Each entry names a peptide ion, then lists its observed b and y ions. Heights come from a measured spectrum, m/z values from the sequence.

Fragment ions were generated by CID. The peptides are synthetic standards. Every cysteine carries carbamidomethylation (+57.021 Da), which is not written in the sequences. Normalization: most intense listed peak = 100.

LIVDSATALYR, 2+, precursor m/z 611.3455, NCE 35
> (175.119, 0.80) "y1"
> (227.175, 32.01) "b2"
> (312.179, 0.07) "y5++"
> (326.244, 8.91) "b3"
> (338.182, 18.47) "y2"
> (347.698, 0.03) "y6++"
> (391.214, 0.26) "y7++"
> (441.271, 8.11) "b4"
> (448.727, 0.07) "y8++"
> (451.266, 17.76) "y3"
> (498.261, 13.44) "y9++"
> (522.303, 18.32) "y4"
> (528.303, 6.32) "b5"
> (554.803, 3.27) "y10++"
> (599.340, 6.64) "b6"
> (623.351, 33.30) "y5"
> (694.388, 18.51) "y6"
> (700.388, 6.62) "b7"
> (771.425, 6.52) "b8"
> (781.420, 21.04) "y7"
> (884.509, 7.82) "b9"
> (896.447, 44.73) "y8"
> (995.516, 100.00) "y9"
> (1047.572, 3.64) "b10"
> (1108.600, 1.22) "y10"

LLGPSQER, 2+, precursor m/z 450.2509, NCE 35
> (175.119, 1.31) "y1"
> (227.175, 38.16) "b2"
> (260.130, 0.46) "y4++"
> (284.197, 9.22) "b3"
> (304.162, 2.60) "y2"
> (308.656, 6.67) "y5++"
> (337.167, 48.07) "y6++"
> (381.250, 0.21) "b4"
> (393.709, 16.71) "y7++"
> (468.282, 0.39) "b5"
> (519.252, 3.53) "y4"
> (596.340, 0.92) "b6"
> (616.305, 18.88) "y5"
> (673.326, 100.00) "y6"
> (725.383, 1.15) "b7"
> (786.410, 3.50) "y7"

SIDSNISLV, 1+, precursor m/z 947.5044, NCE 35
> (316.150, 1.98) "b3"
> (318.202, 0.39) "y3"
> (403.182, 1.20) "b4"
> (431.286, 1.19) "y4"
> (517.225, 8.33) "b5"
> (545.329, 1.59) "y5"
> (630.309, 66.75) "b6"
> (632.361, 2.12) "y6"
> (717.341, 27.83) "b7"
> (747.388, 3.92) "y7"
> (830.425, 100.00) "b8"

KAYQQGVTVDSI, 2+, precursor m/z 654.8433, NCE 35
> (200.139, 1.47) "b2"
> (219.134, 12.85) "y2"
> (334.161, 34.84) "y3"
> (363.203, 7.84) "b3"
> (388.208, 6.38) "b7++"
> (433.229, 11.72) "y4"
> (438.732, 5.69) "b8++"
> (488.267, 3.68) "b9++"
> (491.261, 15.37) "b4"
> (534.277, 78.61) "y5"
> (545.780, 20.01) "b10++"
> (589.296, 100.00) "b11++"
> (619.320, 44.56) "b5"
> (676.341, 3.12) "b6"
> (690.367, 14.28) "y7"
> (775.410, 99.61) "b7"
> (818.425, 9.39) "y8"
> (876.457, 34.45) "b8"
> (946.484, 8.12) "y9"
> (975.526, 76.90) "b9"
> (1090.553, 36.57) "b10"
> (1109.547, 3.44) "y10"
> (1177.585, 3.74) "b11"
> (1180.584, 1.72) "y11"

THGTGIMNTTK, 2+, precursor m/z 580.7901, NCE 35
> (239.114, 38.48) "b2"
> (248.160, 1.73) "y2"
> (284.148, 0.86) "b6++"
> (296.135, 5.37) "b3"
> (349.208, 2.88) "y3"
> (354.191, 1.03) "y6++"
> (397.183, 9.62) "b4"
> (406.690, 1.53) "b8++"
> (433.226, 2.24) "y8++"
> (454.204, 3.22) "b5"
> (457.213, 2.39) "b9++"
> (463.251, 5.42) "y4"
> (507.737, 4.90) "b10++"
> (530.266, 27.03) "y10++"
> (567.289, 6.78) "b6"
> (594.292, 7.07) "y5"
> (698.329, 3.62) "b7"
> (707.376, 4.27) "y6"
> (764.397, 12.55) "y7"
> (812.372, 3.50) "b8"
> (865.445, 12.72) "y8"
> (913.420, 2.40) "b9"
> (922.466, 100.00) "y9"
> (1014.467, 9.63) "b10"
> (1059.525, 0.38) "y10"

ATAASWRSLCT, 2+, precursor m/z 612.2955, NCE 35
> (173.092, 0.54) "b2"
> (244.129, 5.51) "b3"
> (280.096, 33.86) "y2"
> (315.166, 12.72) "b4"
> (372.693, 0.56) "b7++"
> (393.180, 3.43) "y3"
> (402.198, 21.75) "b5"
> (416.209, 1.45) "b8++"
> (455.216, 2.47) "y7++"
> (472.751, 6.38) "b9++"
> (480.212, 8.94) "y4"
> (490.735, 9.91) "y8++"
> (526.253, 32.64) "y9++"
> (552.766, 88.18) "b10++"
> (576.777, 4.43) "y10++"
> (588.278, 15.20) "b6"
> (636.313, 61.77) "y5"
> (744.379, 28.00) "b7"
> (822.393, 100.00) "y6"
> (831.411, 9.85) "b8"
> (909.425, 48.36) "y7"
> (944.495, 78.37) "b9"
> (980.462, 15.88) "y8"
> (1051.499, 10.47) "y9"
> (1104.526, 3.89) "b10"
> (1152.547, 0.05) "y10"

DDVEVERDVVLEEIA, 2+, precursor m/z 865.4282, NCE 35
> (330.130, 0.12) "b3"
> (332.182, 2.46) "y3"
> (422.196, 0.20) "b7++"
> (459.172, 0.47) "b4"
> (461.224, 3.74) "y4"
> (522.290, 0.12) "y9++"
> (529.243, 0.41) "b9++"
> (558.241, 0.88) "b5"
> (574.308, 6.77) "y5"
> (578.778, 1.68) "b10++"
> (586.812, 0.13) "y10++"
> (635.320, 5.51) "b11++"
> (636.346, 0.57) "y11++"
> (673.377, 3.37) "y6"
> (687.283, 0.71) "b6"
> (699.841, 13.12) "b12++"
> (750.401, 5.91) "y13++"
> (764.362, 100.00) "b13++"
> (772.445, 3.20) "y7"
> (820.904, 73.00) "b14++"
> (843.384, 6.40) "b7"
> (887.472, 0.41) "y8"
> (958.411, 1.22) "b8"
> (1043.573, 0.86) "y9"
> (1057.480, 10.98) "b9"
> (1156.548, 30.22) "b10"
> (1172.616, 0.80) "y10"
> (1269.632, 20.29) "b11"
> (1271.684, 0.99) "y11"
> (1398.675, 14.09) "b12"
> (1400.727, 0.81) "y12"
> (1527.717, 5.15) "b13"

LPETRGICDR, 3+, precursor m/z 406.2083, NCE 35
> (175.119, 1.36) "y1"
> (211.144, 2.66) "b2"
> (225.592, 0.30) "y3++"
> (282.134, 0.05) "y4++"
> (290.146, 0.23) "y2"
> (299.171, 0.36) "b5++"
> (327.682, 0.22) "b6++"
> (340.187, 0.64) "b3"
> (384.224, 1.21) "b7++"
> (388.695, 1.54) "y6++"
> (439.219, 6.18) "y7++"
> (441.234, 0.08) "b4"
> (450.177, 1.00) "y3"
> (464.239, 0.11) "b8++"
> (503.740, 24.03) "y8++"
> (521.753, 1.66) "b9++"
> (552.267, 100.00) "y9++"
> (563.261, 0.04) "y4"
> (597.336, 0.05) "b5"
> (620.282, 0.24) "y5"
> (654.357, 0.06) "b6"
> (767.441, 0.10) "b7"